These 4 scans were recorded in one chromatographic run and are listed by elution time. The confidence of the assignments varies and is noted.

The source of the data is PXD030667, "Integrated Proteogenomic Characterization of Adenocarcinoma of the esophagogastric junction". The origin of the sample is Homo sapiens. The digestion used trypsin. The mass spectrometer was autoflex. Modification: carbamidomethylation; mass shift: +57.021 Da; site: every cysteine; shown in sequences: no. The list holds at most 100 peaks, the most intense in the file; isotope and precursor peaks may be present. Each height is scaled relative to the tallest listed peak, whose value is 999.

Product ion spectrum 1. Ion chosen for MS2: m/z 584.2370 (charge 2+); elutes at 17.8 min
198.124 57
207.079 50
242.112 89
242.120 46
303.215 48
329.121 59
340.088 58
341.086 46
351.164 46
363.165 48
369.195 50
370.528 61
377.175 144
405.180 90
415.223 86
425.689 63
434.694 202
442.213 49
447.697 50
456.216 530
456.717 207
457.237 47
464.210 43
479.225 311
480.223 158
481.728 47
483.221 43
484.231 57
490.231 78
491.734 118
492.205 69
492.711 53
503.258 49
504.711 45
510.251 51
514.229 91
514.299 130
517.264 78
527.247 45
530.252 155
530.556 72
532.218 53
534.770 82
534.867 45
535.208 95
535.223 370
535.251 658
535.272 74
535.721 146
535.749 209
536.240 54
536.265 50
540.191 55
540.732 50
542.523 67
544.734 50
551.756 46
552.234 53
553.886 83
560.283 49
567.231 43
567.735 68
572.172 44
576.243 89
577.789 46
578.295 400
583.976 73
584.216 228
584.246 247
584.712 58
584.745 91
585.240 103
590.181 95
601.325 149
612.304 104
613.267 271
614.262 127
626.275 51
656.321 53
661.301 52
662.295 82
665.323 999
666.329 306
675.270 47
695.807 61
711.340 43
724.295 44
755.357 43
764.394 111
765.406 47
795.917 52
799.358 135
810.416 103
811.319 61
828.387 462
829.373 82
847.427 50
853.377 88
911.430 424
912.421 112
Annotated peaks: y4 = 479.225, y5 +V = 578.295, y6 +S = 665.323, y7 +Y = 828.387, b3 +SAT[Phospho] = 340.088, b5 +YS = 590.181, y5-CH4SO = 514.299, y6-CH4SO = 601.325, y8-H3PO4 = 911.430, y8-H3PO4++ = 456.216, y9-H3PO4++ = 491.734, b3-H3PO4 = 242.112, b5-H3PO4 = 492.205, b5-H2O = 572.172, precursor-H3PO4++ = 535.251, precursor-CH4SO++ = 552.234, y8-H3PO4++ iso1 = 456.717, y4 iso1 = 480.223, precursor-H3PO4++ iso1 = 535.749, y6 iso1 = 666.329
Peptide matches: {"SAT[Phospho]YSVGM[Oxidation]QK": 0.85, "S[Phospho]ATYSVGM[Oxidation]QK": 0.15}
These differ only in where the modification sits.

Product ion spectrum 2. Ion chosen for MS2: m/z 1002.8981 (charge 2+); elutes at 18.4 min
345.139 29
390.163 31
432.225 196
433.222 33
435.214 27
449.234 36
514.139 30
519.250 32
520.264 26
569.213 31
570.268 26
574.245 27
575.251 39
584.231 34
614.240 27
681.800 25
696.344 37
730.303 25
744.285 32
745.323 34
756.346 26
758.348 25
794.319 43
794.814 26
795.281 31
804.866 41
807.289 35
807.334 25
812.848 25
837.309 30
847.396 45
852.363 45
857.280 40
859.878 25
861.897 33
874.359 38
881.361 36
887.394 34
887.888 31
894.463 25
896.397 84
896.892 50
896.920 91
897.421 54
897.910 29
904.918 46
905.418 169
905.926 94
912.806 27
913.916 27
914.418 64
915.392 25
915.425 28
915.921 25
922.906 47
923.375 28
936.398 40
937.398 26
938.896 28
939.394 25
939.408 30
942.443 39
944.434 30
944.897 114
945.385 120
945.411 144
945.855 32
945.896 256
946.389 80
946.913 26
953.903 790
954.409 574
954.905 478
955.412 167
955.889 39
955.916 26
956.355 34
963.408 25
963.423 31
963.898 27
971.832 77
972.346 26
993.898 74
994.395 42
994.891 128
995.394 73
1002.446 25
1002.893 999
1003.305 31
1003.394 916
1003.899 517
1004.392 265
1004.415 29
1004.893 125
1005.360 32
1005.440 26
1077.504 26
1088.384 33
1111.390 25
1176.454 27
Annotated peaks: y4 = 432.225, y14++ = 794.319, y18++ = 945.385, b8 = 758.348, y11-H3PO4++ = 575.251, y14-H3PO4++ = 745.323, y18-H3PO4++ = 896.397, b7-H2O = 584.231, b11-H3PO4 = 1077.504, precursor-H3PO4++ = 953.903, precursor-H2O++ = 993.898, precursor++ = 1002.893, int(RHS[Phospho]L) = 574.245, y14++ iso1 = 794.814, y18-H3PO4++ iso1 = 896.892, precursor-H3PO4++ iso1 = 954.409, precursor-H3PO4++ iso2 = 954.905, precursor-H3PO4++ iso3 = 955.412, precursor-H2O++ iso1 = 994.395, precursor++ iso1 = 1003.394, precursor++ iso2 = 1003.899, precursor++ iso3 = 1004.392
Peptide matches: {"DGSGTPSRHS[Phospho]LSGSS[Phospho]PGMK": 0.50, "DGSGTPSRHS[Phospho]LSGS[Phospho]SPGMK": 0.20, "DGSGTPS[Phospho]RHSLSGSS[Phospho]PGMK": 0.10}
These differ only in where the modification sits.

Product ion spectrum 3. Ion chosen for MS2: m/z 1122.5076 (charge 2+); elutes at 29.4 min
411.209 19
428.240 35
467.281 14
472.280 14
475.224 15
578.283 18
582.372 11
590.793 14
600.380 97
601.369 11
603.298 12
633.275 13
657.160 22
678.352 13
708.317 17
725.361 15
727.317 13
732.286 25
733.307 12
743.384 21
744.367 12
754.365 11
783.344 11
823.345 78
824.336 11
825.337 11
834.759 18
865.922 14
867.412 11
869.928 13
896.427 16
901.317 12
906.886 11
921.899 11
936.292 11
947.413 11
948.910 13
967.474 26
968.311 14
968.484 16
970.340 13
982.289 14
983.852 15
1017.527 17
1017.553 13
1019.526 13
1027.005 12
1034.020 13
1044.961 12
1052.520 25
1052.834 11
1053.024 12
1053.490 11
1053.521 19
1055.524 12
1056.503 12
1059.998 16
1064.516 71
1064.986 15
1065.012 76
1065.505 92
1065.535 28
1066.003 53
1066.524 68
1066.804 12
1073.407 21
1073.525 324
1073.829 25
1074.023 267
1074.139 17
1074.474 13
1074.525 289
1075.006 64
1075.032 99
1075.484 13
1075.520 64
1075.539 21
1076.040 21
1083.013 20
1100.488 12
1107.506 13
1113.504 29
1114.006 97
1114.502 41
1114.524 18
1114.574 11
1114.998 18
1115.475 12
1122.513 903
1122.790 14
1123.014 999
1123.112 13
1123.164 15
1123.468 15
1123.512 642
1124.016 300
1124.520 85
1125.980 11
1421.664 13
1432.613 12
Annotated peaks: y6 = 600.380, y11 = 1017.527, b3 +RRD = 428.240, b5 +S[Phospho]L = 708.317, b6 +D = 823.345, b17++ = 921.899, b3-NH3 = 411.209, b6-H3PO4 = 725.361, precursor-H3PO4++ = 1073.525, precursor-H2O++ = 1113.504, precursor-NH3++ = 1114.006, precursor++ = 1122.513, precursor-H3PO4++ iso1 = 1074.023, precursor-H3PO4++ iso2 = 1074.525, precursor-H3PO4++ iso3 = 1075.032, precursor-NH3++ iso1 = 1114.502, precursor-NH3++ iso2 = 1114.998, precursor++ iso1 = 1123.014
Peptide matches: {"RRDS[Phospho]LDSSTEASGSDVVLGGR": 0.90}

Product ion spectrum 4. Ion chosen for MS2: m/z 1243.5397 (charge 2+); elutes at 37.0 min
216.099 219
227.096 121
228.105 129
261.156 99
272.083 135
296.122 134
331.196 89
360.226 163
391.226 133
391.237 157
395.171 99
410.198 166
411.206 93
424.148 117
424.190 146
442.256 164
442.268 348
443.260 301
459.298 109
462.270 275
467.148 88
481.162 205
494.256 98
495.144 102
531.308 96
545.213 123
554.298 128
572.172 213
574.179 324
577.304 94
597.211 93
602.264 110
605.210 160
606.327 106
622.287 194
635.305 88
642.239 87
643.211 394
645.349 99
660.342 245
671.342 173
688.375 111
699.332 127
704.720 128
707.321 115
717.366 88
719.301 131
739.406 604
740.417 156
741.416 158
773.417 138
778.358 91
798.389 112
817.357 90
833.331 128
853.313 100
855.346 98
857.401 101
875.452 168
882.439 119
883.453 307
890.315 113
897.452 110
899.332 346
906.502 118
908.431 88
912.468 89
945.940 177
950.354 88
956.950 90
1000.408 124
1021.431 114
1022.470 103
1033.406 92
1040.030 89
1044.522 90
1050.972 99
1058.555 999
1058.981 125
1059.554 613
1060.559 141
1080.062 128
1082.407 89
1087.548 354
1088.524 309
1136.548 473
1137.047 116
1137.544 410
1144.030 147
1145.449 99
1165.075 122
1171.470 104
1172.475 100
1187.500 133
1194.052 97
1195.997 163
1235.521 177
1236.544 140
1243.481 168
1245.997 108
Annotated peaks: y2 +NK = 261.156, y3 +V = 360.226, y4 +V = 459.298, y7 +EGQ = 773.417, y10 +PST = 1058.555, y17++ = 945.940, y19++ +PE = 1058.981, b4 = 467.148, b8 = 950.354, y4-NH3 = 442.268, y11-H2O++ = 577.304, y21-H3PO4++ = 1144.030, y10 iso1 = 1059.554, y10 iso2 = 1060.559
Peptide matches: {"TTS[Phospho]PEPQES[Phospho]PTLPSTEGQVVNK": 0.50, "T[Phospho]TSPEPQES[Phospho]PTLPSTEGQVVNK": 0.30, "TT[Phospho]SPEPQES[Phospho]PTLPSTEGQVVNK": 0.05}
These differ only in where the modification sits.